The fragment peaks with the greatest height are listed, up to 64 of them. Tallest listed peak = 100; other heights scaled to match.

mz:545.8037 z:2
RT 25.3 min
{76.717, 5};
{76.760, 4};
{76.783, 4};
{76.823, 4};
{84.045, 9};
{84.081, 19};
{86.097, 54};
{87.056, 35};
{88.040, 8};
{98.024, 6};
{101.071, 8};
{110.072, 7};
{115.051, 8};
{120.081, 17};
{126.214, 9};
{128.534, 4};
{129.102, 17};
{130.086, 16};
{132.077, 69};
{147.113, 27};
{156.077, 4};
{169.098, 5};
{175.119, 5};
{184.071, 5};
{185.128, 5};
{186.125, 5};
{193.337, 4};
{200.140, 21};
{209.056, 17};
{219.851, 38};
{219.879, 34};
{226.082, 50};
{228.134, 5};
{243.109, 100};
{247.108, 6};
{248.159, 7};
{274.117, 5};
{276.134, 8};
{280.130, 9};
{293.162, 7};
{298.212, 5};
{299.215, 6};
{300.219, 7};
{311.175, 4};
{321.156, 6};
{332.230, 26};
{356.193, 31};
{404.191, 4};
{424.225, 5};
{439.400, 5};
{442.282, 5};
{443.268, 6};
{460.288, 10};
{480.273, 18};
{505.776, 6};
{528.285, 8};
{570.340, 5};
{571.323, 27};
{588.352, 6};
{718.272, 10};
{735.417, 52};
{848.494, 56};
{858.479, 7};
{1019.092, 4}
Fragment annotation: b2 (243.109), y6 (848.494), imm. L/I (86.097), y5 (735.417), b2-NH3 (226.082), a1 (87.056), b3 (356.193), y4-NH3 (571.323), y1 (147.113), y2 (332.230), imm. K-NH3 (84.081), y7-NH3²⁺ (480.273), imm. F (120.081), y1-H2O (129.102), y1-NH3 (130.086), y3 (460.288), imm. Q-NH3 (84.045), imm. Q (101.071), internal FQ (276.134), y4 (588.352), y4-H2O (570.340), internal FQQ (404.191)
Hits:
1) NQLFQQK[+57.0215]K [good]
Modifications: carbamidomethylation on K7
Molecular formula: C48H79N15O14
Mass error: -0.2 ppm
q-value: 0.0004
Observed mass: 1089.593 Da

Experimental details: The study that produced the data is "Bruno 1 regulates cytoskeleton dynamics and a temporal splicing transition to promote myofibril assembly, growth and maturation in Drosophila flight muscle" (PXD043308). Organism: Drosophila melanogaster. Recorded for this sample: material: flight muscle. Digestion: trypsin. Which instrument and fragmentation? Q Exactive HF and HCD.